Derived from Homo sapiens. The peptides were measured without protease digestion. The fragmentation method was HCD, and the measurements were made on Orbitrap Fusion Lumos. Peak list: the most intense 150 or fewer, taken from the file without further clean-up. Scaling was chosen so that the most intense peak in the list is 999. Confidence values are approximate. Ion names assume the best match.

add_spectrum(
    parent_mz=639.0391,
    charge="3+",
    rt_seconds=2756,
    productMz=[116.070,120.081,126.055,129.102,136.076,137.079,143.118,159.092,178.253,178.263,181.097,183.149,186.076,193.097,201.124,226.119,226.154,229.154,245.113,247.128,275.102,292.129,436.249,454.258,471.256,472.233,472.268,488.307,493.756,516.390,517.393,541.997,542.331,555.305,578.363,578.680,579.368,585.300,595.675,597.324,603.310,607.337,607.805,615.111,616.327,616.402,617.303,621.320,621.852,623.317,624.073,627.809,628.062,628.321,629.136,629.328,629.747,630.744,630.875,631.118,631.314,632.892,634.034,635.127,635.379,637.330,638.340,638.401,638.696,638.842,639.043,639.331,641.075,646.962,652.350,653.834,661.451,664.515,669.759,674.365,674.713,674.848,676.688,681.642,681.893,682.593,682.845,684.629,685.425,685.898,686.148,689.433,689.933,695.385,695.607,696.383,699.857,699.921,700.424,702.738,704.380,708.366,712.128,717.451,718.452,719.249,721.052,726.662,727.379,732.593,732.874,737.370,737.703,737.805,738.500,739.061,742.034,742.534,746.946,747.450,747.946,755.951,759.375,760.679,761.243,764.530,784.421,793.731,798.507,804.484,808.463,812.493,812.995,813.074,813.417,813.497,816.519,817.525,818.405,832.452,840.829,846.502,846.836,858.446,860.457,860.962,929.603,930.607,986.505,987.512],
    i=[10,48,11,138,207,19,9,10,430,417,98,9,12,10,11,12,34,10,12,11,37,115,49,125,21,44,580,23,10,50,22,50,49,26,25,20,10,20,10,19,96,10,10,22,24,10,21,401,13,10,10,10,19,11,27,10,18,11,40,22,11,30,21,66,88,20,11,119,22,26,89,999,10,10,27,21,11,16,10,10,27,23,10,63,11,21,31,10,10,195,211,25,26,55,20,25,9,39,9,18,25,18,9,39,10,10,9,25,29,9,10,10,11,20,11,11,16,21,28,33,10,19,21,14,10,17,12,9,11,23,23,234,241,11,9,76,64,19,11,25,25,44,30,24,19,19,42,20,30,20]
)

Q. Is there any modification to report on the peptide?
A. No, nothing to report.

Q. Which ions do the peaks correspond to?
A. 136.076 is Y immonium | 137.079 is Y immonium iso1 | 247.128 is y2 | 275.102 is b2-NH3 | 292.129 is b2 | 488.307 is y4 | 493.756 is b9 2+ | 541.997 is y15 3+ | 542.331 is y15 3+ iso1 | 616.402 is y5 | 631.314 is b6 | 699.921 is y13 2+ | 700.424 is y13 2+ iso1 | 717.451 is y6 | 718.452 is y6 iso1 | 759.375 is b7 | 798.507 is y7-H2O | 812.493 is y15 2+ | 812.995 is y15 2+ iso1 | 813.497 is y15 2+ iso2 | 816.519 is y7 | 817.525 is y7 iso1 | 858.446 is b8 | 929.603 is y8 | 930.607 is y8 iso1 | 986.505 is b9 | 987.512 is b9 iso1

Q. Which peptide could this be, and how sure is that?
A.
- YQPKGGQVQIVTKKIDL (near certain)